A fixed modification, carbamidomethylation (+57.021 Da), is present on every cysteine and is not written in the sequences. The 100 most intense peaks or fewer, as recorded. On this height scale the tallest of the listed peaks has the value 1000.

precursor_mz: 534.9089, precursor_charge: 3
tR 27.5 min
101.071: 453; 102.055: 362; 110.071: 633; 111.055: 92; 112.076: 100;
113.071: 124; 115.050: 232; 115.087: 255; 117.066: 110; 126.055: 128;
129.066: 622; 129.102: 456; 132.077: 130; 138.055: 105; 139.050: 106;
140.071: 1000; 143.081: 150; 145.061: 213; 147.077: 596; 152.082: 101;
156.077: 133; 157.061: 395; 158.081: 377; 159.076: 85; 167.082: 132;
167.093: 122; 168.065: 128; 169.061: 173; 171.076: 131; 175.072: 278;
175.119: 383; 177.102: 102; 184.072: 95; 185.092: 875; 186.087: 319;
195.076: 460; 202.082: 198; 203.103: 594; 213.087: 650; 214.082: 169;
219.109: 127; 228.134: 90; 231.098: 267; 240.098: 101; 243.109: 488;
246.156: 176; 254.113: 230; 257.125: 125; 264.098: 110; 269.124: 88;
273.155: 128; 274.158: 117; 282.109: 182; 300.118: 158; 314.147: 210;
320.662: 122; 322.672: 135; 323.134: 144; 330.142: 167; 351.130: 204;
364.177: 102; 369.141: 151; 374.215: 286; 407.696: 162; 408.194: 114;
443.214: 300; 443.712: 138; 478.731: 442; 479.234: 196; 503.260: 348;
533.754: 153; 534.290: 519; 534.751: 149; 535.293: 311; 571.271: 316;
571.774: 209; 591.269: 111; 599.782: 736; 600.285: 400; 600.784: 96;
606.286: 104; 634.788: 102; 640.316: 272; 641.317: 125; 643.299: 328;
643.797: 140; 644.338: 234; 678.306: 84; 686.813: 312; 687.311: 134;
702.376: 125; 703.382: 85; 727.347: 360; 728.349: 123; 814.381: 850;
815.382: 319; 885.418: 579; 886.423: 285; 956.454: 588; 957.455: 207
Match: ETSSGGQAASSHEQAR
ID confidence: 0.99
Modified residues: none
Mass error: +1.2 ppm
Explained intensity: 64%
Bond coverage: 13 of 15
From protein: Filaggrin (FLG, P20930)
Protein's organism: Homo sapiens
Peptide ends: one end was not made by the enzyme
Assignments:
175.119  y1+
246.156  y2+
374.215  y3+
503.260  y4+
640.316  y5+
320.662  y5++
727.347  y6+
364.177  y6++
814.381  y7+
407.696  y7++
885.418  y8+
443.214  y8++
956.454  y9+
478.731  y9++
571.271  y11++
599.782  y12++
643.299  y13++
686.813  y14++
231.098  b2+
591.269  y12-NH3++
634.788  y13-NH3++
678.306  y14-NH3++
213.087  b2-H2O+
300.118  b3-H2O+
102.055  a1+
203.103  a2+
115.050  internal-GG
115.087  internal-AA-CO
117.066  internal-SG-CO
143.081  internal-AA
145.061  internal-SG
147.077  internal-SS-CO
157.061  internal-SS-H2O
159.076  internal-AS
175.072  internal-SS
184.072  internal-SGG-H2O
186.087  internal-GQ
202.082  internal-SGG
243.109  internal-GGQ
257.125  internal-GQA
314.147  internal-GGQA
330.142  internal-SGGQ
101.071  immonium Q
110.071  immonium H
408.194  y7++ isotope
443.712  y8++ isotope
479.234  y9++ isotope
571.774  y11++ isotope
600.285  y12++ isotope
600.784  y12++ 2nd isotope
641.317  y5+ isotope
643.797  y13++ isotope
687.311  y14++ isotope
728.349  y6+ isotope
815.382  y7+ isotope
886.423  y8+ isotope
957.455  y9+ isotope

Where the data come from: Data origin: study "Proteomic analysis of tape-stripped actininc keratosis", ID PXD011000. The biological source of the sample is Homo sapiens. Protein cleavage by trypsin. The fragmentation method was HCD, and the measurements were made on Q Exactive.